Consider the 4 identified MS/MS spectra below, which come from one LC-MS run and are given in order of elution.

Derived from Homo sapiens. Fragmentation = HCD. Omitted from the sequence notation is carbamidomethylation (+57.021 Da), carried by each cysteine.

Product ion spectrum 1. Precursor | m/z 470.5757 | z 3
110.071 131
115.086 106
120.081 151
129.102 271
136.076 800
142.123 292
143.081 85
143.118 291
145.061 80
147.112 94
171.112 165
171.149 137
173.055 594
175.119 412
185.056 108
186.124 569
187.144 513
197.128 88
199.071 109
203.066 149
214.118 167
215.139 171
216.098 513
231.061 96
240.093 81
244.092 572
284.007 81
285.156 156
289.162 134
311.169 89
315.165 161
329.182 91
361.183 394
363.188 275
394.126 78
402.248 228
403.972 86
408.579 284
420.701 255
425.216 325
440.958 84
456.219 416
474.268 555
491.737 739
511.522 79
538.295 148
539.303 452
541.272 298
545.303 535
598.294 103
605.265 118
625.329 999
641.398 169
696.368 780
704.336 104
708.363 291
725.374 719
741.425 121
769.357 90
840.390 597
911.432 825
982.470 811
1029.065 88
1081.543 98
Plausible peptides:
- ITNVAAN[Deamidated]GEHLNR - 99%
Peak labels:
110.071 131 imm H
115.086 106 int AA-CO
120.081 151 ?
129.102 271 ?
136.076 800 ?
142.123 292 ?
143.081 85 int AA
143.118 291 int VA-CO
145.061 80 int N[Deamidated]G-CO
147.112 94 ?
171.112 165 int VA
171.149 137 ?
173.055 594 int N[Deamidated]G
175.119 412 y1
185.056 108 ?
186.124 569 int NV-CO
187.144 513 a2
197.128 88 b2-H2O
199.071 109 ?
203.066 149 ?
214.118 167 int NV
215.139 171 b2
216.098 513 int TN
231.061 96 ?
240.093 81 ?
244.092 572 int AN[Deamidated]G
284.007 81 ?
285.156 156 int NVA
289.162 134 y2
311.169 89 b3-H2O
315.165 161 int TNV
329.182 91 b3
361.183 394 y10+++
363.188 275 y6++
394.126 78 ?
402.248 228 y3
403.972 86 ?
408.579 284 ?
420.701 255 y7++
425.216 325 ?
440.958 84 ?
456.219 416 y8++
474.268 555 ?
491.737 739 y9++
511.522 79 ?
538.295 148 ?
539.303 452 y4
541.272 298 y10++
545.303 535 ?
598.294 103 y11++
605.265 118 ?
625.329 999 ?
641.398 169 ?
696.368 780 ?
704.336 104 ?
708.363 291 ?
725.374 719 y6
741.425 121 ?
769.357 90 ?
840.390 597 y7
911.432 825 y8
982.470 811 y9
1029.065 88 ?
1081.543 98 y10

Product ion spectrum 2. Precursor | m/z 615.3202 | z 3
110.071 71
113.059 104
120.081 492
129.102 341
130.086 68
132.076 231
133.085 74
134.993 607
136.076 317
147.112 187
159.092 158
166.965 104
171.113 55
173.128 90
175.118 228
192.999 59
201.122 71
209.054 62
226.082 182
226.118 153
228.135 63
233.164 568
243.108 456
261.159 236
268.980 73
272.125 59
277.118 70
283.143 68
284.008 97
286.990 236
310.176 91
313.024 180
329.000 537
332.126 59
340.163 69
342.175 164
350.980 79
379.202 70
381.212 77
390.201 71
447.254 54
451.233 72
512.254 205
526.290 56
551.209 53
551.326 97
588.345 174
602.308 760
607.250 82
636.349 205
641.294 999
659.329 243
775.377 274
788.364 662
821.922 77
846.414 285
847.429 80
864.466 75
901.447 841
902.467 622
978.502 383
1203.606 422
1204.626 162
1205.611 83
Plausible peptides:
- SSLQQASLKLFEMAYK - 90%
Peak labels:
110.071 71 ?
113.059 104 ?
120.081 492 imm F
129.102 341 y1-H2O
130.086 68 y1-NH3
132.076 231 ?
133.085 74 ?
134.993 607 ?
136.076 317 imm Y
147.112 187 y1
159.092 158 ?
166.965 104 ?
171.113 55 ?
173.128 90 ?
175.118 228 ?
192.999 59 ?
201.122 71 ?
209.054 62 ?
226.082 182 ?
226.118 153 ?
228.135 63 ?
233.164 568 ?
243.108 456 ?
261.159 236 ?
268.980 73 ?
272.125 59 ?
277.118 70 ?
283.143 68 ?
284.008 97 ?
286.990 236 ?
310.176 91 y2
313.024 180 ?
329.000 537 ?
332.126 59 int EMA
340.163 69 ?
342.175 164 ?
350.980 79 ?
379.202 70 ?
381.212 77 y3
390.201 71 int LFE
447.254 54 ?
451.233 72 y7++
512.254 205 y4
526.290 56 ?
551.209 53 ?
551.326 97 ?
588.345 174 ?
602.308 760 ?
607.250 82 ?
636.349 205 ?
641.294 999 y5
659.329 243 ?
775.377 274 ?
788.364 662 y6
821.922 77 ?
846.414 285 ?
847.429 80 ?
864.466 75 ?
901.447 841 y7
902.467 622 ?
978.502 383 ?
1203.606 422 ?
1204.626 162 ?
1205.611 83 ?

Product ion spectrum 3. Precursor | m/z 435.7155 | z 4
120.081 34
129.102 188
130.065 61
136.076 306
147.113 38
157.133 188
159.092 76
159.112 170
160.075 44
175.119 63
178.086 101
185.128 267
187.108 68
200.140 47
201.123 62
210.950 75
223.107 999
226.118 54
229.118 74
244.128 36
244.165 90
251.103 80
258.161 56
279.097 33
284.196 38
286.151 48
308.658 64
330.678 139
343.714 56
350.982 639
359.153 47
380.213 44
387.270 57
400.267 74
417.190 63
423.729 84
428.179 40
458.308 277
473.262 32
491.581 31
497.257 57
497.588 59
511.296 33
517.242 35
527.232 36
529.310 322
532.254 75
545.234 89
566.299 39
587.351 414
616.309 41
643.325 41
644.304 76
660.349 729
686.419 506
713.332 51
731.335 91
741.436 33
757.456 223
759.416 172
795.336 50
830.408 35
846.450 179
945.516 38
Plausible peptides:
- SYDDKWVSVMERPK - 99%
Peak labels:
120.081 34 ?
129.102 188 y1-H2O
130.065 61 ?
136.076 306 imm Y
147.113 38 y1
157.133 188 ?
159.092 76 imm W
159.112 170 int VS-CO
160.075 44 ?
175.119 63 ?
178.086 101 ?
185.128 267 ?
187.108 68 int VS
200.140 47 ?
201.123 62 ?
210.950 75 ?
223.107 999 a2
226.118 54 ?
229.118 74 ?
244.128 36 int DK
244.165 90 y2
251.103 80 b2
258.161 56 ?
279.097 33 int YD
284.196 38 ?
286.151 48 int ER
308.658 64 ?
330.678 139 y5++
343.714 56 ?
350.982 639 ?
359.153 47 int DDK
380.213 44 y6++
387.270 57 ?
400.267 74 y3
417.190 63 int MER
423.729 84 y7++
428.179 40 ?
458.308 277 ?
473.262 32 y8++
491.581 31 ?
497.257 57 y12+++
497.588 59 y12+++ M+1
511.296 33 y4-H2O
517.242 35 ?
527.232 36 ?
529.310 322 y4
532.254 75 ?
545.234 89 int DDKW
566.299 39 y9++
587.351 414 ?
616.309 41 ?
643.325 41 y5-NH3
644.304 76 ?
660.349 729 y5
686.419 506 ?
713.332 51 ?
731.335 91 ?
741.436 33 ?
757.456 223 ?
759.416 172 y6
795.336 50 b6
830.408 35 ?
846.450 179 y7
945.516 38 y8

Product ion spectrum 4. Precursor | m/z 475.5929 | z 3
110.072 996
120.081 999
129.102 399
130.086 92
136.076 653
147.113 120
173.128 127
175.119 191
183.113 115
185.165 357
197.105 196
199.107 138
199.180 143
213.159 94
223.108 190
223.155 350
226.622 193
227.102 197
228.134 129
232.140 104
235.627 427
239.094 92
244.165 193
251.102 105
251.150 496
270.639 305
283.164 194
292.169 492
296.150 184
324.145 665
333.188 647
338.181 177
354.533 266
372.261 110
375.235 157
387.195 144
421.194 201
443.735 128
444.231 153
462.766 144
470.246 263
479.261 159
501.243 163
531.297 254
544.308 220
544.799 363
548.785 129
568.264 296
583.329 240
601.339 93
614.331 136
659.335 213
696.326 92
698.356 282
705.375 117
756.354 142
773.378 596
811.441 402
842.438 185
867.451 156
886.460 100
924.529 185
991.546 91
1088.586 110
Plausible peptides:
- YSLHIIDLHTGR - 99%
Peak labels:
110.072 996 imm H
120.081 999 ?
129.102 399 ?
130.086 92 ?
136.076 653 imm Y
147.113 120 ?
173.128 127 ?
175.119 191 y1
183.113 115 ?
185.165 357 ?
197.105 196 ?
199.107 138 ?
199.180 143 ?
213.159 94 ?
223.108 190 a2
223.155 350 int LH-CO
226.622 193 y4-H2O++
227.102 197 ?
228.134 129 ?
232.140 104 y2
235.627 427 y4++
239.094 92 ?
244.165 193 ?
251.102 105 b2
251.150 496 int LH
270.639 305 ?
283.164 194 y5-H2O++
292.169 492 y5++
296.150 184 ?
324.145 665 ?
333.188 647 y3
338.181 177 int SLH
354.533 266 y9+++
372.261 110 ?
375.235 157 ?
387.195 144 ?
421.194 201 ?
443.735 128 ?
444.231 153 ?
462.766 144 y8++
470.246 263 y4
479.261 159 int HIID
501.243 163 b4
531.297 254 y9++
544.308 220 ?
544.799 363 ?
548.785 129 ?
568.264 296 ?
583.329 240 y5
601.339 93 ?
614.331 136 b5
659.335 213 ?
696.326 92 ?
698.356 282 y6
705.375 117 ?
756.354 142 ?
773.378 596 ?
811.441 402 y7
842.438 185 b7
867.451 156 ?
886.460 100 ?
924.529 185 y8
991.546 91 ?
1088.586 110 ?